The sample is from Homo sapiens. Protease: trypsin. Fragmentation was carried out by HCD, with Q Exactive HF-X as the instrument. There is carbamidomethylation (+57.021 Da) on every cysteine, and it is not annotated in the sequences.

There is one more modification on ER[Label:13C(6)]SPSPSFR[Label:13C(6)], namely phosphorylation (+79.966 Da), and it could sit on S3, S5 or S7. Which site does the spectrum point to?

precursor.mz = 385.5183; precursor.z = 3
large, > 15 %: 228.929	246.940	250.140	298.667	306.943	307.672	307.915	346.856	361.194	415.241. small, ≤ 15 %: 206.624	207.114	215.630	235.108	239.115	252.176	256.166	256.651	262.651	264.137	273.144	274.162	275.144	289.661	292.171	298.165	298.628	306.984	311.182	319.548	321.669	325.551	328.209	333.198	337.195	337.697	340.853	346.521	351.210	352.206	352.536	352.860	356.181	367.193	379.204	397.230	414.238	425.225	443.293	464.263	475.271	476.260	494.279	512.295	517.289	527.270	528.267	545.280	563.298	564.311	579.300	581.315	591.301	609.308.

Result: site S5, ER[Label:13C(6)]SPS[Phospho]PSFR[Label:13C(6)]. The evidence from b3+ at 379.204 and b4+ at 476.260 fits S5 and not S3. There is a fit between y4++ at 256.651, y3+ at 415.241 and y4+ at 512.295 and S5, and none between y4++ at 256.651, y3+ at 415.241 and y4+ at 512.295 and S7.

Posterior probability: 95%
Peaks accounted for:
y4++: 256.651
b5-H3PO4++: 273.144
b2-H2O+: 274.162
b2-NH3+: 275.144
b2+: 292.171
y2-NH3+: 311.182
b6-H3PO4++: 321.669
y2+: 328.209
a3+: 351.210
precursor-H3PO4+++: 352.860
b3-H2O+: 361.194
b3+: 379.204
y3-H2O+: 397.230
y3+: 415.241
y8-H3PO4++: 464.263
b4+: 476.260
y4-H2O+: 494.279
y4+: 512.295
b5-H3PO4+: 545.280
y5-H3PO4+: 581.315